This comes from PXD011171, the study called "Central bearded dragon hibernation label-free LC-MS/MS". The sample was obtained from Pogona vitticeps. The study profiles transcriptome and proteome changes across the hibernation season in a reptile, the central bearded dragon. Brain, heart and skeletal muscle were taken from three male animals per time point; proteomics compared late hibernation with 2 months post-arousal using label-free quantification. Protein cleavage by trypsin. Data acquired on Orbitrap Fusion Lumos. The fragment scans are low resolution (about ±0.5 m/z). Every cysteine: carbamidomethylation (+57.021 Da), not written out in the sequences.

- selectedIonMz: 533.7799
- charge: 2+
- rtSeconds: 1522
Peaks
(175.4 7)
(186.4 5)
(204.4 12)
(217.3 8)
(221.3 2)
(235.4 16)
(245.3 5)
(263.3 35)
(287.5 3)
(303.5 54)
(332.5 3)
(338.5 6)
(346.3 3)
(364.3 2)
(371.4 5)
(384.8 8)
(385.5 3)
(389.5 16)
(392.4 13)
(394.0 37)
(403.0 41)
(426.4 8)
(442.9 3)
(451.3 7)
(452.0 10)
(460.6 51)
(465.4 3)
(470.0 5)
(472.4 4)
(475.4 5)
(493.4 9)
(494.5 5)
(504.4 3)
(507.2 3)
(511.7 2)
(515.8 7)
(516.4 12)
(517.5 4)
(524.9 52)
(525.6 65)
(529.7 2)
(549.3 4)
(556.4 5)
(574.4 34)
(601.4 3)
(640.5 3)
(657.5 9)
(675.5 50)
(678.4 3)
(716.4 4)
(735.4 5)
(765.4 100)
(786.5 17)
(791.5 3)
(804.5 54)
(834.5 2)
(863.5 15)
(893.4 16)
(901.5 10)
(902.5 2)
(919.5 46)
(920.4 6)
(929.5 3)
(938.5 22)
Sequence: FDETGKGKGK
Probability: 99%
Monoisotopic mass: 1065.5455 Da | Protein: Tubulin polymerization-promoting protein family member 3 (TPPP3, A0ABM5ETQ8) | Protein positions: 153-162 | Species: Pogona vitticeps | Precursor neutral mass: 1065.545 Da | Order not fixed by the main ion series: G5-K6, G9-K10
Fragment annotation:
y2: 204.4
y4: 389.5
y6: 574.4
y7: 675.5
y8: 804.5
y8^2+: 403.0
y9: 919.5
y9^2+: 460.6
b2: 263.3
b3: 392.4
b4: 493.4
b6: 678.4
b7: 735.4
b8: 863.5
y4-H2O: 371.4
y7-H2O: 657.5
y8-H2O: 786.5
y9-H2O: 901.5
b2-H2O: 245.3
b4-H2O: 475.4
a2: 235.4
a3: 364.3
a4: 465.4
prec-H2O^2+: 524.9
y9-H2O isotope: 902.5